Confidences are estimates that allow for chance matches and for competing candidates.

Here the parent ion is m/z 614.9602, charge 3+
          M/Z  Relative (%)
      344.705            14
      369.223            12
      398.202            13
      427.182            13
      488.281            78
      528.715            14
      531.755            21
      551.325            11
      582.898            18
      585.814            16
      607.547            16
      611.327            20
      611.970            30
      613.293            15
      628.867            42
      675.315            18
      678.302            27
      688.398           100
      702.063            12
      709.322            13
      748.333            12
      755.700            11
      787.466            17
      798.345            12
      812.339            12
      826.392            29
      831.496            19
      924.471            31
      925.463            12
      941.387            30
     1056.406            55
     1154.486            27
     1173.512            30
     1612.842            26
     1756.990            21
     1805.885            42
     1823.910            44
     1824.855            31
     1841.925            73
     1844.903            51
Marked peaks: 488.281: y4, 688.398: y5 +K[Lactyl], 344.705: y5++, 787.466: y6 +V, 1612.842: y13, 812.339: b7, 941.387: b8 +E, 1056.406: b9 +D, 528.715: b9++, 678.302: b11++ +VK[Lactyl], 427.182: b4-H2O
Top hit: DDTLHETEDVK[Lactyl]EAIR [low]
Observed mass: 1841.859 Da

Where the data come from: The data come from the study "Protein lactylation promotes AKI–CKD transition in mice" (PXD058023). Origin (species): Mus musculus. The sample: material: kidney. Digestion enzyme: trypsin. Recorded on timsTOF Pro. Charge deconvolution was applied to those fragments whose charge was readable.